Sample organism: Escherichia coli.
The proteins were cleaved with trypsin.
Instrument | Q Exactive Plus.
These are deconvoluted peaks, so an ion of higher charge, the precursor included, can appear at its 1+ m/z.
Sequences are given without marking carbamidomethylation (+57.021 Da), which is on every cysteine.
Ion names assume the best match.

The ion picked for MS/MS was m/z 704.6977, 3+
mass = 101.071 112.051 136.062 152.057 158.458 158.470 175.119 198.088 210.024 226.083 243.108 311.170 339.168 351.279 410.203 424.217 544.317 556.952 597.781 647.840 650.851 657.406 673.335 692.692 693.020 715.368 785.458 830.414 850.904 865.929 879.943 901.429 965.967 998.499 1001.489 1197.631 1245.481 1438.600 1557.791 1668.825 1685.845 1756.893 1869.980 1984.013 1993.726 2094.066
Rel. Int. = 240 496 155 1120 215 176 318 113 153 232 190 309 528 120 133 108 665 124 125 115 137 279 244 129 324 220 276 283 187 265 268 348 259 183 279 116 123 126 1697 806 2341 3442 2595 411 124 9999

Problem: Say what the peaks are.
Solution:
mz,ion
175.119,y1 +R
544.317,y5
657.406,y6 +L
785.458,y7 +Q
650.851,y11²⁺
715.368,y12²⁺ +E
1557.791,y13 +Q
1685.845,y14 +Q
1756.893,y15 +A
1869.980,y16 +L
1984.013,y17 +N
243.108,b2 +QN
1668.825,y14-NH3
226.083,b2-NH3
339.168,b3-NH3
410.203,b4-NH3
101.071,a1

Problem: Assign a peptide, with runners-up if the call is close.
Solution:
* QNLAQQERTEEQLANIAR: 99%